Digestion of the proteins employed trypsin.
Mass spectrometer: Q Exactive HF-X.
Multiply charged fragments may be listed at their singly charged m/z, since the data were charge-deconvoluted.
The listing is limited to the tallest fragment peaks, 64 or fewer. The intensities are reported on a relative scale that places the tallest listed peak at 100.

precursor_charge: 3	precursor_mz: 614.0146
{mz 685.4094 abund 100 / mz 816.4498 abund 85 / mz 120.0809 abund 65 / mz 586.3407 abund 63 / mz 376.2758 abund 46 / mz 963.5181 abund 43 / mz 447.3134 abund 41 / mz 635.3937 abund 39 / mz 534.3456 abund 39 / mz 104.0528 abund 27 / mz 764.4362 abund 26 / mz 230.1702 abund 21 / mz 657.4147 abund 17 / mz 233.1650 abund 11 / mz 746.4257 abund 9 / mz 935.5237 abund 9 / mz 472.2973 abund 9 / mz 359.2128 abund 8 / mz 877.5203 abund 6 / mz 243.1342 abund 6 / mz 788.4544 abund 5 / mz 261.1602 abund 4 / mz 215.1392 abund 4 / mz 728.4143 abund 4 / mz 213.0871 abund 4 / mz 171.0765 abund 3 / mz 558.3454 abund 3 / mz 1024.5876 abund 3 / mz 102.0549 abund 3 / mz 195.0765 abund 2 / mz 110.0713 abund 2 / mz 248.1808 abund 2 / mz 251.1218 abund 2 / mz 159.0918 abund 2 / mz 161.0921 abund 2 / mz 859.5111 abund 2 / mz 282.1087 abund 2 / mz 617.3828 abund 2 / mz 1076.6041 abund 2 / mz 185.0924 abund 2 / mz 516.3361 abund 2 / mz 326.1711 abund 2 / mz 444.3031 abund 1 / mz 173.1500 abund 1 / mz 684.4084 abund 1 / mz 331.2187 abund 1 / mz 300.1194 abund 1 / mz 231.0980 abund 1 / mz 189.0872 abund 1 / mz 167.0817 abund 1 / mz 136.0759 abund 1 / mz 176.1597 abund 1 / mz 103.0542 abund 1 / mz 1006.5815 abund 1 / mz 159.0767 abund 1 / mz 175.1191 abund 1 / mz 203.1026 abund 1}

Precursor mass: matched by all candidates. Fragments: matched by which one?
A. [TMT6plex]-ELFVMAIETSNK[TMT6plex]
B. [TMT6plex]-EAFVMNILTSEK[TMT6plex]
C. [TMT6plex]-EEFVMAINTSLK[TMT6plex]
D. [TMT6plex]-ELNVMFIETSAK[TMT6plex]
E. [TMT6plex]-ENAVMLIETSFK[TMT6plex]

D
Matched ions (b and y): 3 for A, 2 for B, 2 for C, 14 for D and 2 for E.

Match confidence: secure
Matched peaks: 102.0549 -> E immonium | 104.0528 -> M immonium | 120.0809 -> F immonium | 159.0767 -> internal-SA | 161.0921 -> internal-TS-CO | 171.0765 -> internal-TS-H2O | 189.0872 -> internal-TS | 203.1026 -> internal-ET-CO | 213.0871 -> internal-ET-H2O | 215.1392 -> internal-IE-CO | 230.1702 -> tag ion | 231.0980 -> internal-ET | 233.1650 -> internal-FI-CO | 243.1342 -> internal-IE | 261.1602 -> internal-FI | 331.2187 -> a1 | 359.2128 -> b1 | 376.2758 -> y1 | 444.3031 -> a2 | 447.3134 -> y2 | 472.2973 -> b2 | 516.3361 -> y3-H2O | 534.3456 -> y3 | 558.3454 -> a3 | 586.3407 -> b3 | 617.3828 -> y4-H2O | 635.3937 -> y4 | 657.4147 -> a4 | 685.4094 -> b4 | 746.4257 -> y5-H2O | 764.4362 -> y5 | 788.4544 -> a5 | 816.4498 -> b5 | 859.5111 -> y6-H2O | 877.5203 -> y6 | 935.5237 -> a6 | 963.5181 -> b6 | 1006.5815 -> y7-H2O | 1024.5876 -> y7 | 1076.6041 -> b7